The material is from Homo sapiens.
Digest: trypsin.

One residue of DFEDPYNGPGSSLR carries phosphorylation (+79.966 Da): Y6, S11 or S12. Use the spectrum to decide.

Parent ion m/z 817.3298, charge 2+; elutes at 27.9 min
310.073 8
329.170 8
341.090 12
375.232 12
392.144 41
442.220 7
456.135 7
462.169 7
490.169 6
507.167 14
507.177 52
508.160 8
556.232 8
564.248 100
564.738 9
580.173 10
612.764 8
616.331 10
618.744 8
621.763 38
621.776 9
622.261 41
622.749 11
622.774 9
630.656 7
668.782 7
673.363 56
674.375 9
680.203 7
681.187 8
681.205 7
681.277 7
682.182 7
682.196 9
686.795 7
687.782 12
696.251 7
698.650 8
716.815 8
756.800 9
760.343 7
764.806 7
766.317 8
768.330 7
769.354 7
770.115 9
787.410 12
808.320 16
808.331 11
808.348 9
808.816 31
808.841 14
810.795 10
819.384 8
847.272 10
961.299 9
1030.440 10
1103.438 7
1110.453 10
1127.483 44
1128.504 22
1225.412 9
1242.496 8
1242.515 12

When tested against y6 at 616.331, y7 at 673.363 and y8 at 787.410, the placement at Y6 holds and the placement at S11 does not. Ion evidence (y3 at 375.232, y7 at 673.363 and y8 at 787.410) fits Y6, not S12. So it is Y6: DFEDPY[+79.9663]NGPGSSLR.

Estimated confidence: confident, 99%
Peak assignments: 341.090 internal PY[+79.9663] | 375.232 y3 | 392.144 b3 | 507.167 b4 | 564.248 y10 2+ | 612.764 y11-H2O 2+ | 616.331 y6 | 621.763 y11 2+ | 622.261 y11 2+ isotope | 673.363 y7 | 768.330 prec-H3PO4 2+ | 787.410 y8 | 808.320 prec-H2O 2+ | 808.816 prec-NH3 2+ | 961.299 b7 | 1030.440 y9 | 1110.453 y10-NH3 | 1127.483 y10 | 1242.515 y11